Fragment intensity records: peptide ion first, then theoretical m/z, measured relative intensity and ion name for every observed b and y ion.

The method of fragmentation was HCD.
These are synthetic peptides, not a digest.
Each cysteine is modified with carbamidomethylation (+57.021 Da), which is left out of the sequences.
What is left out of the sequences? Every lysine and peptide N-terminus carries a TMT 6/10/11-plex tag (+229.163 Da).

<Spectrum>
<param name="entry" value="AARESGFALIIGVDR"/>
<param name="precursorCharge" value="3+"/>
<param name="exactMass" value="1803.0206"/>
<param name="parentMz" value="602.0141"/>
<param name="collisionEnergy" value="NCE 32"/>
<mz>175.119 559.320 566.819 623.361 815.462</mz>
<rel_int>100.0 33.3 66.7 66.7 33.3</rel_int>
<annotation>"y1" "y5" "b9²⁺" "b10²⁺" "b14²⁺"</annotation>
</Spectrum>

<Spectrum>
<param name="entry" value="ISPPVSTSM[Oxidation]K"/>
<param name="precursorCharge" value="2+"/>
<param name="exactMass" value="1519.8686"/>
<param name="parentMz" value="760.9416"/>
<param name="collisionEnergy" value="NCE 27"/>
<mz>343.254 376.276 430.286 546.302 589.818 1091.597 1178.629</mz>
<rel_int>90.0 10.0 100.0 40.0 10.0 20.0 10.0</rel_int>
<annotation>"b1" "y1" "b2" "y8²⁺" "y9²⁺" "y8" "y9"</annotation>
</Spectrum>

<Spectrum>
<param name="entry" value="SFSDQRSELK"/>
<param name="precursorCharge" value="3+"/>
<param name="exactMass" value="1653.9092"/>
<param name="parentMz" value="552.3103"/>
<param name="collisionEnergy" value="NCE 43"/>
<mz>317.202 376.276 431.271 464.271 475.748 489.360 495.301 519.264 551.303 552.814 583.786 596.330 618.402 640.328 666.330 669.864 705.434 794.388</mz>
<rel_int>26.0 48.0 4.0 18.0 4.0 34.0 100.0 1.0 18.0 1.0 5.0 2.0 10.0 1.0 70.0 2.0 23.0 5.0</rel_int>
<annotation>"b1" "y1" "y5²⁺" "b2" "b6²⁺" "y2" "y6²⁺" "b7²⁺" "b3" "y7²⁺" "b8²⁺" "y8²⁺" "y3" "b9²⁺" "b4" "y9²⁺" "y4" "b5"</annotation>
</Spectrum>

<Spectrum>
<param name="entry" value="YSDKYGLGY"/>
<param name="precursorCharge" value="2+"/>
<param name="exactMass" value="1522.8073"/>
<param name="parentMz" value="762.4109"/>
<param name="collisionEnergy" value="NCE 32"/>
<mz>182.081 239.103 393.234 476.779 480.266 558.310 586.821 595.292 643.363 671.874 929.529 952.550 1044.556 1115.614 1131.588 1172.635</mz>
<rel_int>3.0 5.0 23.0 20.0 11.0 35.0 64.0 100.0 82.0 65.0 94.0 5.0 13.0 4.0 57.0 4.0</rel_int>
<annotation>"y1" "y2" "b1" "b4²⁺" "b2" "b5²⁺" "b6²⁺" "b3" "b7²⁺" "b8²⁺" "y6" "b4" "y7" "b5" "y8" "b6"</annotation>
</Spectrum>

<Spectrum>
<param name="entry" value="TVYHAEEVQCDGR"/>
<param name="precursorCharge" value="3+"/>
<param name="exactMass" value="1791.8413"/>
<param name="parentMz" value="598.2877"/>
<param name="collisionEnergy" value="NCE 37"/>
<mz>175.119 232.140 331.218 347.167 365.708 401.226 430.286 465.748 507.198 530.269 579.803 593.350 600.757 635.257 730.409 734.325 801.446 863.368 992.410 1063.447</mz>
<rel_int>9.0 36.0 5.0 4.0 57.0 16.0 31.0 29.0 8.0 24.0 4.0 100.0 5.0 20.0 8.0 19.0 4.0 22.0 29.0 26.0</rel_int>
<annotation>"y1" "y2" "b1" "y3" "b4²⁺" "b5²⁺" "b2" "b6²⁺" "y4" "b7²⁺" "b8²⁺" "b3" "y10²⁺" "y5" "b4" "y6" "b5" "y7" "y8" "y9"</annotation>
</Spectrum>

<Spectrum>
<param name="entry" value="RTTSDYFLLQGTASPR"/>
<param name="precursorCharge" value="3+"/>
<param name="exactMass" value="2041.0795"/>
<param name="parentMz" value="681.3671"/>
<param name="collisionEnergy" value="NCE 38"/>
<mz>175.119 272.172 359.204 386.271 395.716 430.241 477.248 531.289 550.782 588.310 607.324 663.866 675.399 716.369 790.426 829.453 942.537 953.489 1089.605 1100.557 1213.641 1252.668</mz>
<rel_int>11.0 10.0 7.0 3.0 100.0 7.0 33.0 9.0 58.0 49.0 34.0 10.0 4.0 48.0 24.0 31.0 22.0 14.0 3.0 15.0 5.0 2.0</rel_int>
<annotation>"y1" "y2" "y3" "b1" "b5²⁺" "y4" "b6²⁺" "y5" "b7²⁺" "y6" "b8²⁺" "b9²⁺" "b4" "y7" "b5" "y8" "y9" "b6" "y10" "b7" "b8" "y11"</annotation>
</Spectrum>

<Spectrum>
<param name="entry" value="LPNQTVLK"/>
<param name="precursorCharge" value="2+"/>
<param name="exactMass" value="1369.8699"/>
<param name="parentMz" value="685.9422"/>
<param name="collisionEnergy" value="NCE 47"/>
<mz>343.254 376.276 440.307 489.360 554.350 588.428 682.409 689.476 783.456 817.534 931.577 1028.630</mz>
<rel_int>100.0 75.0 4.0 66.0 12.0 32.0 9.0 24.0 10.0 8.0 5.0 17.0</rel_int>
<annotation>"b1" "y1" "b2" "y2" "b3" "y3" "b4" "y4" "b5" "y5" "y6" "y7"</annotation>
</Spectrum>

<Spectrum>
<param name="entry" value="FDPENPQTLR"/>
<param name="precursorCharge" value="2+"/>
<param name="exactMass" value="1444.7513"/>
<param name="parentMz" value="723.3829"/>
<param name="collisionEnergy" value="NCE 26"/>
<mz>175.119 377.239 492.266 614.362 718.361 728.405 832.404 954.500 1057.515 1069.527</mz>
<rel_int>8.0 8.0 99.0 5.0 11.0 12.0 11.0 100.0 1.0 9.0</rel_int>
<annotation>"y1" "b1" "b2" "y5" "b4" "y6" "b5" "y8" "b7" "y9"</annotation>
</Spectrum>